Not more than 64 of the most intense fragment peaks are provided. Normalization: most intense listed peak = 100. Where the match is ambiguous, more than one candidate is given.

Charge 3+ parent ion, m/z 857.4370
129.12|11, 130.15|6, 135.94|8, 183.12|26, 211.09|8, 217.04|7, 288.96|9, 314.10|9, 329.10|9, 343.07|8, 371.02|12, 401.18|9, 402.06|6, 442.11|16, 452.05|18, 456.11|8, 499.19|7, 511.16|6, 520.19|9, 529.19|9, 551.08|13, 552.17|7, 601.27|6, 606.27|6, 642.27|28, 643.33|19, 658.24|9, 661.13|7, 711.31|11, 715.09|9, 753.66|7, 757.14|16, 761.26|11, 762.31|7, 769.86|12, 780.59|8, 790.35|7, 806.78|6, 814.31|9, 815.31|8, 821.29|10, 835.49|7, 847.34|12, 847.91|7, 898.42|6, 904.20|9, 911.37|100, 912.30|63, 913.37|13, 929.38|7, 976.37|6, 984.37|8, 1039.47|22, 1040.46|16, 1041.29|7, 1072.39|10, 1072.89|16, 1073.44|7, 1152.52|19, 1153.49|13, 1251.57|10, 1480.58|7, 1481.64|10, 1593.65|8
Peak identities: 135.94 -> immonium Y; 217.04 -> b2; 314.10 -> b3; 401.18 -> y3; 456.11 -> y8²⁺ or y12³⁺; 511.16 -> y4-H2O; 520.19 -> y9²⁺; 529.19 -> y4; 642.27 -> y5; 715.09 -> b6; 814.31 -> y7; 821.29 -> b14-H2O²⁺; 847.34 -> y15²⁺; 898.42 -> b16-H2O²⁺; 911.37 -> y8; 912.30 -> y8 M+1; 1039.47 -> y9; 1040.46 -> y9 M+1; 1072.89 -> y18²⁺; 1152.52 -> y10; 1153.49 -> y10 M+1; 1251.57 -> y11; 1480.58 -> y13; 1593.65 -> y14
Best match: TDPIC(+57.02)QYVINDVLKPGDIQPER (99%)
Elemental formula: C112H180N30O37S
Monoisotopic mass: 2569.2846 Da
Precursor mass error: +1.8 ppm
Matched intensity: 52%
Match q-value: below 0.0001
Order not shown by the fragments: T1-D2, C5-Q6, N10-D11, G16-D17, P20-R22

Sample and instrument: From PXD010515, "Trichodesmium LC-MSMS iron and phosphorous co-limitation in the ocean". Source organism: Trichodesmium erythraeum IMS101. Sample details: strain: IMS101. The peptides result from digestion with trypsin. Instrument = Orbitrap Fusion. Low-resolution MS/MS; allow 0.5 m/z on fragment masses.